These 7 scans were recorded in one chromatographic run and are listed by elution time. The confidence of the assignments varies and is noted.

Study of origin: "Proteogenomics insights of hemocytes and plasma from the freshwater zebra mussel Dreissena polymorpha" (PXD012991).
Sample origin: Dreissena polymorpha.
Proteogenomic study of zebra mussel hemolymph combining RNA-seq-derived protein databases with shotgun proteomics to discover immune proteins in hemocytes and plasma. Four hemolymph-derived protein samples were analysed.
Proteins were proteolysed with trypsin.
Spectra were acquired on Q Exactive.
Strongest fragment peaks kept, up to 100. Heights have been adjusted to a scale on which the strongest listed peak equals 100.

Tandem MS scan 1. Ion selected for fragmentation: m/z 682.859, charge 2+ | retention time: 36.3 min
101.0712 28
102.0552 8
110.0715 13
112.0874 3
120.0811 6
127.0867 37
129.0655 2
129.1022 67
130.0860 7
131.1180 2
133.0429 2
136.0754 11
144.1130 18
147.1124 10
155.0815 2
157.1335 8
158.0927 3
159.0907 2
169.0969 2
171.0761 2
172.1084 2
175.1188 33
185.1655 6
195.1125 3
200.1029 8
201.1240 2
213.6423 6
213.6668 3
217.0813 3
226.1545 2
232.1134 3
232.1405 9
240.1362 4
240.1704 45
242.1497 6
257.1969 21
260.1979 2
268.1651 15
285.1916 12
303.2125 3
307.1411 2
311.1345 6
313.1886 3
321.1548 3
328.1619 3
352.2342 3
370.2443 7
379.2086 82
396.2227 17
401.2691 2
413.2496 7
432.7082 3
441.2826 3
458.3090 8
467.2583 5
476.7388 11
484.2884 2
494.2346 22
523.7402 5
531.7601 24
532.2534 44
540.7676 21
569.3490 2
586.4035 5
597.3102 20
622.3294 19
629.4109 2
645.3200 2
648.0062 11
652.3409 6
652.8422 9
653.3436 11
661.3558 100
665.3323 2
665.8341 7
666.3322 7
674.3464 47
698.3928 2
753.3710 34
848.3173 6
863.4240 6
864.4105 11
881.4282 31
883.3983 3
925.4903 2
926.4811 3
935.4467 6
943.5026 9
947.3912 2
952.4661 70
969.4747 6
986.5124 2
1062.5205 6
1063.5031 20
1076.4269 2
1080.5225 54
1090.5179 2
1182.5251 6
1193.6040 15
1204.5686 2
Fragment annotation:
101.0712 → imm(Q)
112.0874 → imm(R-NH3)
120.0811 → imm(F)
144.1130 → a1
158.0927 → y1-NH3
172.1084 → QA-CO internal
175.1188 → y1
200.1029 → QA internal
232.1405 → y2
242.1497 → LQ internal
257.1969 → a2
268.1651 → b2-NH3
285.1916 → b2
313.1886 → LQA internal
328.1619 → QAQ internal
379.2086 → y3
396.2227 → b3-NH3
413.2496 → b3
432.7082 → y7-NH3 2+
467.2583 → b4-NH3
476.7388 → y8 2+
484.2884 → b4
494.2346 → y4
531.7601 → y9-H2O 2+
532.2534 → y9-NH3 2+
540.7676 → y9 2+
597.3102 → y10 2+
622.3294 → y5
674.3464 → precursor-NH3 2+
753.3710 → y6
863.4240 → y7-H2O
864.4105 → y7-NH3
881.4282 → y7
935.4467 → y8-NH3
952.4661 → y8
969.4747 → b8-NH3
986.5124 → b8
1062.5205 → y9-H2O
1063.5031 → y9-NH3
1080.5225 → y9
1193.6040 → y10
Top hit: K[Carbamyl]LQAQMKDFGR (very likely)

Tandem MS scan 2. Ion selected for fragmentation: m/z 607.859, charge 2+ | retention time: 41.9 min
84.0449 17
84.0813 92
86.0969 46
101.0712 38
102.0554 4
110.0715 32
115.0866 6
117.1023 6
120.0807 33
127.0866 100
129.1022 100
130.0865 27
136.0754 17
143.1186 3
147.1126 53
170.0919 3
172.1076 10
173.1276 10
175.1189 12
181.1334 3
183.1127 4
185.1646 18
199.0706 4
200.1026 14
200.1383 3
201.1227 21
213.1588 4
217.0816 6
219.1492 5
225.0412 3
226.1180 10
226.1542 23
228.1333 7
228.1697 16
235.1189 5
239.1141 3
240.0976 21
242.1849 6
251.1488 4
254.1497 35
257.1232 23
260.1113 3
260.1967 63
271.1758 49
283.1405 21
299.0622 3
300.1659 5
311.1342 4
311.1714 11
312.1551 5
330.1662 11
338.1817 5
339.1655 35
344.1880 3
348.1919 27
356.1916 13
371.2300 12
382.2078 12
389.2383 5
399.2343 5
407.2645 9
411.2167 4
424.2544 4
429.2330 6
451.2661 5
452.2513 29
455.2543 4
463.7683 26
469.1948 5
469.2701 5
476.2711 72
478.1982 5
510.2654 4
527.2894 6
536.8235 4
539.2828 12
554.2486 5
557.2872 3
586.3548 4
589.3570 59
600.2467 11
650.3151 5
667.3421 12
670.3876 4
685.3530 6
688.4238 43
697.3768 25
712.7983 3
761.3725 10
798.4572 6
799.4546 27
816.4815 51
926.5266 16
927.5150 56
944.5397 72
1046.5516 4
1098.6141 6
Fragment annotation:
84.0449 → imm(E-H2O)
84.0813 → imm(K-NH3)
86.0969 → imm(L/I)
101.0712 → imm(Q)
102.0554 → imm(E)
129.1022 → y1-H2O
130.0865 → y1-NH3
147.1126 → y1
173.1276 → IS-CO internal
183.1127 → IS-H2O internal
185.1646 → VI-CO internal
199.0706 → SE-H2O internal
200.1383 → QV-CO internal
201.1227 → IS internal
213.1588 → VI internal
217.0816 → SE internal
228.1333 → QV internal
242.1849 → y2-H2O
254.1497 → b2-NH3
257.1232 → QQ internal
260.1967 → y2
271.1758 → b2
300.1659 → K[Carbamyl]Q internal
312.1551 → ISE-H2O internal
330.1662 → ISE internal
356.1916 → QQV internal
371.2300 → y3-H2O
382.2078 → b3-NH3
389.2383 → y3
399.2343 → b3
429.2330 → VISE internal
463.7683 → y8-H2O 2+
476.2711 → y4
510.2654 → b4-NH3
527.2894 → b4
589.3570 → y5
688.4238 → y6
799.4546 → y7-NH3
816.4815 → y7
926.5266 → y8-H2O
927.5150 → y8-NH3
944.5397 → y8
1098.6141 → y9-NH3
Top hit: VK[Carbamyl]QQVISEIK (very likely)

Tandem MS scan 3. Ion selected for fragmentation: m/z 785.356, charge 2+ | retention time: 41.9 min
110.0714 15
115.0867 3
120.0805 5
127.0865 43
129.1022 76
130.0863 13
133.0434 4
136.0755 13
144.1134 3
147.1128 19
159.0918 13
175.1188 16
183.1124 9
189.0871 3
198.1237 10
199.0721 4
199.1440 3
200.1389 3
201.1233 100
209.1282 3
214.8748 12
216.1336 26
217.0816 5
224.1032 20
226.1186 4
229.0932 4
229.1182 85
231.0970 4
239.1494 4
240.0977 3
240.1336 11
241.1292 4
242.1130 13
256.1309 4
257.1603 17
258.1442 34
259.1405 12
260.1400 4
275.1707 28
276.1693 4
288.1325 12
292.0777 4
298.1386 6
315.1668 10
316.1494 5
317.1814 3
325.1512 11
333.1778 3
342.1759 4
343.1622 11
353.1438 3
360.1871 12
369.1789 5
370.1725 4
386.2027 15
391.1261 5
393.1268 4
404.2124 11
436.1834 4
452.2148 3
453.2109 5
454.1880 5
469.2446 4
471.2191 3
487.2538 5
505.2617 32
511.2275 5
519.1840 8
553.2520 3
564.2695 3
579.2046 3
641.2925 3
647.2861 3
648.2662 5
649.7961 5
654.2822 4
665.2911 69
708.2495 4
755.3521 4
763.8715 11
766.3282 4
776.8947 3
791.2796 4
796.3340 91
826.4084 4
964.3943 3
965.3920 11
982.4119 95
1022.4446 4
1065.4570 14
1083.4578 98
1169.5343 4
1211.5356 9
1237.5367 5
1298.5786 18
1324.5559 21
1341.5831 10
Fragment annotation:
129.1022 → y1-H2O
130.0863 → y1-NH3
133.0434 → imm(C(cam))
147.1128 → y1
159.0918 → imm(W)
189.0871 → ES-CO internal
199.0721 → ES-H2O internal
201.1233 → a2
217.0816 → ES internal
229.1182 → b2
231.0970 → TE internal
241.1292 → SK[Carbamyl]-H2O internal
257.1603 → y2-H2O
258.1442 → y2-NH3
259.1405 → SK[Carbamyl] internal
260.1400 → TW-CO internal
275.1707 → y2
288.1325 → TW internal
292.0777 → MC[Carbamidomethyl] internal
298.1386 → b3-H2O
316.1494 → b3
342.1759 → SK[Carbamyl]T-H2O internal
360.1871 → SK[Carbamyl]T internal
386.2027 → y3-H2O
391.1261 → C[Carbamidomethyl]TE internal
393.1268 → MC[Carbamidomethyl]T internal
404.2124 → y3
453.2109 → b7 2+
469.2446 → b4-H2O
487.2538 → b4
505.2617 → y4
519.1840 → C[Carbamidomethyl]TEQ internal
579.2046 → TWMC[Carbamidomethyl] internal
647.2861 → y5-H2O
648.2662 → b10 2+
665.2911 → y5
796.3340 → y6
964.3943 → y7-H2O
965.3920 → y7-NH3
982.4119 → y7
1065.4570 → b8
1083.4578 → y8
1237.5367 → y9-NH3
1324.5559 → y10-NH3
1341.5831 → y10
Top hit: VESK[Carbamyl]TWMC[Carbamidomethyl]TEQK (very likely)

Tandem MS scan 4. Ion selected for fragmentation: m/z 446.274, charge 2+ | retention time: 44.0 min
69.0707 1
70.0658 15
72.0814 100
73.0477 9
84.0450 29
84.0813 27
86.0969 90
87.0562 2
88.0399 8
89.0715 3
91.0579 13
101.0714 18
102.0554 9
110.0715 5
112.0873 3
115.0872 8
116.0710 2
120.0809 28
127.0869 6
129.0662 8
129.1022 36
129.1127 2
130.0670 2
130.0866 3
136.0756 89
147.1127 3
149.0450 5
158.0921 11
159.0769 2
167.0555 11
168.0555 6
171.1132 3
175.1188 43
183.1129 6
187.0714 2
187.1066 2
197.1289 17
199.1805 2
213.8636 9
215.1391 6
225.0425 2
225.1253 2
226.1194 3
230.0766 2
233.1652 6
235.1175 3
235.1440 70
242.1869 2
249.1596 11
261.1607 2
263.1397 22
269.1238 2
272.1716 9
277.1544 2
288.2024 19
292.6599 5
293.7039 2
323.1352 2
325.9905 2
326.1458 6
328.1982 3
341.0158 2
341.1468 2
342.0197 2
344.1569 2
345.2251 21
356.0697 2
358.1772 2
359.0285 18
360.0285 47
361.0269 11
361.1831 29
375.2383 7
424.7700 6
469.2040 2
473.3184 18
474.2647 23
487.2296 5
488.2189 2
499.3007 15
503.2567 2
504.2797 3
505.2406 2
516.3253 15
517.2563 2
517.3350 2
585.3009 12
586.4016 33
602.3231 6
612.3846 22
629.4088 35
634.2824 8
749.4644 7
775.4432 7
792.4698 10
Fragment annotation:
72.0814 → imm(V)
86.0969 → imm(L/I)
112.0873 → imm(R-NH3)
129.1127 → imm(R)
136.0756 → imm(Y)
158.0921 → y1-NH3
171.1132 → GI internal
175.1188 → y1
235.1440 → a2
249.1596 → YL-CO internal
263.1397 → b2
277.1544 → YL internal
288.2024 → y2
328.1982 → y3-NH3
345.2251 → y3
499.3007 → y4-NH3
516.3253 → y4
612.3846 → y5-NH3
629.4088 → y5
775.4432 → y6-NH3
792.4698 → y6
Top hit: VYLK[Carbamyl]GIR (very likely)

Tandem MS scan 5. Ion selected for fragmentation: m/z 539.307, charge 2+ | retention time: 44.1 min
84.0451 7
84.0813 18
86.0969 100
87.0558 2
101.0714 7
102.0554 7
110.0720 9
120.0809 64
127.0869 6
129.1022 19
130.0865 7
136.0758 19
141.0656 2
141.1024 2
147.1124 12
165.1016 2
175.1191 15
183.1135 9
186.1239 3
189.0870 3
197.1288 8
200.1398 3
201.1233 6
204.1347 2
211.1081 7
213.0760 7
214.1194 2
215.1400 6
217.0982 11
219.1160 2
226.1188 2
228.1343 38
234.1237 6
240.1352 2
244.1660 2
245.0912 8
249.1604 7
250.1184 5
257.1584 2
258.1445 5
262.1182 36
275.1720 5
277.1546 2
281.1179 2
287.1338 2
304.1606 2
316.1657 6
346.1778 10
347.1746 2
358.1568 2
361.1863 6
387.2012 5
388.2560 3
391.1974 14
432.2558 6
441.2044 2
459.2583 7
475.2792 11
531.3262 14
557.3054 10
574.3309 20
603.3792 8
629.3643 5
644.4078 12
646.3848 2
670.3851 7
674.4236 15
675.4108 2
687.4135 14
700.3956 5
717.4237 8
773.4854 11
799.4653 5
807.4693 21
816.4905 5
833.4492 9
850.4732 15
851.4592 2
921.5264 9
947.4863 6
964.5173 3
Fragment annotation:
84.0451 → imm(Q-NH3)
84.0813 → imm(K-NH3)
86.0969 → imm(L/I)
87.0558 → imm(N)
101.0714 → imm(Q)
120.0809 → imm(F)
129.1022 → y1-H2O
130.0865 → y1-NH3
147.1124 → y1
234.1237 → a2
245.0912 → b2-NH3
257.1584 → y2-H2O
258.1445 → y2-NH3
262.1182 → b2
275.1720 → y2
361.1863 → b3
388.2560 → y3
629.3643 → y5-NH3
646.3848 → y5
700.3956 → y6-NH3
717.4237 → y6
799.4653 → y7-NH3
816.4905 → y7
Top hit: FNVAK[Carbamyl]SLQK (very likely)

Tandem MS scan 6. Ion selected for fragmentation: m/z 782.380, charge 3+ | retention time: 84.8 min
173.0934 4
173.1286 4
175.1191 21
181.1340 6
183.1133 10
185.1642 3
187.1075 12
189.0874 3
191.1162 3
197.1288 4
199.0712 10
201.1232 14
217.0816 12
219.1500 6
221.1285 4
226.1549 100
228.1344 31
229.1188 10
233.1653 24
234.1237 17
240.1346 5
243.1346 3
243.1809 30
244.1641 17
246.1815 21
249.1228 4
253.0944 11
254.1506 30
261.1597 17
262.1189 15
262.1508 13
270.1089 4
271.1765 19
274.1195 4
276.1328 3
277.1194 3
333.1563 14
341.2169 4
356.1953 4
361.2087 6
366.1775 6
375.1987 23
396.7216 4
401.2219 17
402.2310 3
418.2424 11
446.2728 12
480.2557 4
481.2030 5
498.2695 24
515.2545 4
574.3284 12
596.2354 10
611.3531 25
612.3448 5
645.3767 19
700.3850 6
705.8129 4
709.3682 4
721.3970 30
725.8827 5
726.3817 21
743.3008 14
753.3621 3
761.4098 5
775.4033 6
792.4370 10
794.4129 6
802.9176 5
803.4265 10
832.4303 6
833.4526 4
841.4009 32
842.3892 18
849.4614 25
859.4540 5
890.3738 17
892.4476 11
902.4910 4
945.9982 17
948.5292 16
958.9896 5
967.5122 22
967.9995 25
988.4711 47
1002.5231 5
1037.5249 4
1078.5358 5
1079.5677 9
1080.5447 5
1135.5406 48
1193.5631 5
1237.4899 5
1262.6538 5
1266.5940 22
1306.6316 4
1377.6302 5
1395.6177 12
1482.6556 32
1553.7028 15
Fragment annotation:
243.1809 → a2
246.1815 → y2
254.1506 → b2-NH3
271.1765 → b2
333.1563 → NFA internal
361.2087 → y3
366.1775 → DLH internal
396.7216 → b6 2+
401.2219 → b3-NH3
418.2424 → b3
480.2557 → y4-H2O
481.2030 → DDLH internal
498.2695 → y4
611.3531 → y5
645.3767 → b5
726.3817 → y6
775.4033 → b6-NH3
792.4370 → b6
841.4009 → y7
988.4711 → y8
1079.5677 → b9
1135.5406 → y9
1193.5631 → b10-NH3
1266.5940 → y10
1377.6302 → y11-H2O
1395.6177 → y11
1482.6556 → y12
1553.7028 → y13
Top hit: K[Carbamyl]VFLNFASEMFFDDLHDVK (toss-up) / [Carbamyl]-KVFLNFASEMFFDDLHDVK (long shot)
The peaks do not settle the modification site.

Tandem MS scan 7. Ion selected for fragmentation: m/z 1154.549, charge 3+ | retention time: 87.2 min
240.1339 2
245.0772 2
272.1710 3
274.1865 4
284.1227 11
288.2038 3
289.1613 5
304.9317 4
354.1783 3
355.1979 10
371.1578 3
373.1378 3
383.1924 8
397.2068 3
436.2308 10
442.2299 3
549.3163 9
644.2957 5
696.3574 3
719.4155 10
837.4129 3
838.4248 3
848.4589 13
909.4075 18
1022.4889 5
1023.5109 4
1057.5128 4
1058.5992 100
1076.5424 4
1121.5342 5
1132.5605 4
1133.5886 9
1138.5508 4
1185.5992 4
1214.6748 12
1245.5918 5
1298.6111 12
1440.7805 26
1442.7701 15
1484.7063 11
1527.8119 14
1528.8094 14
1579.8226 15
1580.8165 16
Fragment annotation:
245.0772 → DE internal
284.1227 → PEG internal
289.1613 → y3
354.1783 → PAGQ internal
371.1578 → SPEG internal
383.1924 → PEGV internal
397.2068 → PIEG internal
436.2308 → y4
549.3163 → y5
696.3574 → PIIDEQ internal
719.4155 → y7
848.4589 → y8
1058.5992 → y10
1214.6748 → y12
1245.5918 → b11
1440.7805 → y14
1527.8119 → y15
1528.8094 → y15 13C
Top hit: FC[Carbamidomethyl]TPAGQC[Carbamidomethyl]PIIDEQWESPEGVPIEGIIFGGR as its M+2 isotope (likely) / FC[Carbamidomethyl]TPAGQC[Carbamidomethyl]PIIDEQ[Deamidated]WESPEGVPIEGIIFGGR as its M+1 isotope (long shot) / FC[Carbamidomethyl]TPAGQ[Deamidated]C[Carbamidomethyl]PIIDEQWESPEGVPIEGIIFGGR as its M+1 isotope (long shot)
The 1 Da shift has two readings: isotope or deamidation.